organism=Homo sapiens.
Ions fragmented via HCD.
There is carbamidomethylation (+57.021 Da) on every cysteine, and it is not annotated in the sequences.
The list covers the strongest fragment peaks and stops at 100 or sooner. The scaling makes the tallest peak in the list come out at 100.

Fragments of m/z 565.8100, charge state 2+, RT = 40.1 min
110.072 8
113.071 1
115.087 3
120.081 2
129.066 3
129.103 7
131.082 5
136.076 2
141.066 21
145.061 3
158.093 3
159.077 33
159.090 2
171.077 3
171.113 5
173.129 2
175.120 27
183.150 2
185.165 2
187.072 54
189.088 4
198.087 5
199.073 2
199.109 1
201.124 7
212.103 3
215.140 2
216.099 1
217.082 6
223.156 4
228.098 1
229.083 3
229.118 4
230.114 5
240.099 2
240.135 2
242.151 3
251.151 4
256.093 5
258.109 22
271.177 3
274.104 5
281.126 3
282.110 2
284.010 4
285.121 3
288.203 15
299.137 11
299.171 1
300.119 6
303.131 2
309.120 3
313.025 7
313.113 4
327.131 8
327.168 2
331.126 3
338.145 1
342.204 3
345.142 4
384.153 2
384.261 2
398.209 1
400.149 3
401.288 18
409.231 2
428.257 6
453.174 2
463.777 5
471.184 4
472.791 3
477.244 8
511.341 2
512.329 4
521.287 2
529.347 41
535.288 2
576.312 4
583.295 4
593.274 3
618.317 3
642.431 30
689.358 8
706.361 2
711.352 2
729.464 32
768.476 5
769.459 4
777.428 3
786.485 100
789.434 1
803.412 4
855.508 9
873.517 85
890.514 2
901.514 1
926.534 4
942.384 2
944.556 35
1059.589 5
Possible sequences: {"ADASGSIQLLR": "90%"}
PTMs: none | Formula: C47H83N15O17 | Theoretical neutral mass: 1129.6091 Da | Intensity explained: 73% | Bonds covered: 10 of 10 | Protein's organism: Homo sapiens
Peak identities: [(786.485, "y7+"), (873.517, "y8+"), (187.072, "b2+"), (529.347, "y4+"), (944.556, "y9+"), (159.077, "a2+"), (729.464, "y6+"), (642.431, "y5+"), (175.120, "y1+"), (258.109, "b3+"), (401.288, "y3+"), (288.203, "y2+"), (855.508, "y8-H2O+"), (327.131, "b4-H2O+"), (201.124, "int SI"), (428.257, "y8-H2O++"), (230.114, "a3+"), (768.476, "y7-H2O+"), (198.087, "int ASG-H2O"), (1059.589, "y10+"), (274.104, "int DAS"), (463.777, "y9-H2O++"), (256.093, "int DAS-H2O"), (769.459, "y7-NH3+"), (345.142, "b4+"), (471.184, "b6-H2O+"), (331.126, "int DASG"), (145.061, "int SG"), (271.177, "y2-NH3+"), (158.093, "y1-NH3+"), (242.151, "int IQ"), (384.261, "y3-NH3+"), (240.099, "b3-H2O+"), (521.287, "y10-H2O++"), (384.153, "b5-H2O+"), (173.129, "int SI-CO"), (303.131, "int ASGS"), (216.099, "int ASG")]